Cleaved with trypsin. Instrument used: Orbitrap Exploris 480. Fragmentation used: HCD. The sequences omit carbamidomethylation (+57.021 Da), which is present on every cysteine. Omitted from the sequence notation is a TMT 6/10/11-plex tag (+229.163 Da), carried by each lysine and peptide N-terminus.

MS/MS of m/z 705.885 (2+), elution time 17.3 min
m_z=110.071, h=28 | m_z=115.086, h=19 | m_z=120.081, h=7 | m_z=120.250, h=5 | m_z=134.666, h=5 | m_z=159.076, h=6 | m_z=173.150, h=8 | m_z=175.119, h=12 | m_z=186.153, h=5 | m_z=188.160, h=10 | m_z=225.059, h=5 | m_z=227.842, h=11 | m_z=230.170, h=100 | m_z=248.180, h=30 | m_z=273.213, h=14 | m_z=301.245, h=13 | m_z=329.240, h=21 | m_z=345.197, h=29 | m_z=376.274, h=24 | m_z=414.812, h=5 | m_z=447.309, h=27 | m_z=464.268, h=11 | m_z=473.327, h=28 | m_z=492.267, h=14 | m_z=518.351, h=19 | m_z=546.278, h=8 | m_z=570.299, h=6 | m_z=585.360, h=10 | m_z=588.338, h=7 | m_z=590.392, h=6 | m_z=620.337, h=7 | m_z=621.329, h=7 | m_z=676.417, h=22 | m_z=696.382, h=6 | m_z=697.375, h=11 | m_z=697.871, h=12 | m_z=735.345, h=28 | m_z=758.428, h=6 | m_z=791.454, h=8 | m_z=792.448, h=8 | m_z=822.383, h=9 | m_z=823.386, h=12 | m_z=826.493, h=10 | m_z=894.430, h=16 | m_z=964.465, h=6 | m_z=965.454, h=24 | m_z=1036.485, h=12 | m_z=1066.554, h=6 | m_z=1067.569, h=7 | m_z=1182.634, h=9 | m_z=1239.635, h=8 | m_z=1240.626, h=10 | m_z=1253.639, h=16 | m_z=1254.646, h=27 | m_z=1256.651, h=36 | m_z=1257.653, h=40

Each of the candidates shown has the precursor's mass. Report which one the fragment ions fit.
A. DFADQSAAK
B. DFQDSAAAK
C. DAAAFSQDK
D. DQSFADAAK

Option: B; peptide: DFQDSAAAK. The matched b and y ions number 7 for A, 11 for B, 3 for C and 6 for D.

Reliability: 0.99
Marked peaks:
120.081	immonium F
230.170	tag ion
345.197	b1+
376.274	y1+
447.309	y2+
464.268	a2+
492.267	b2+
518.351	y3+
676.417	y5+
697.375	prec-NH3++
697.871	prec-NH3++ M+1
735.345	b4+
791.454	y6+
822.383	b5+
964.465	b7+
1066.554	y8+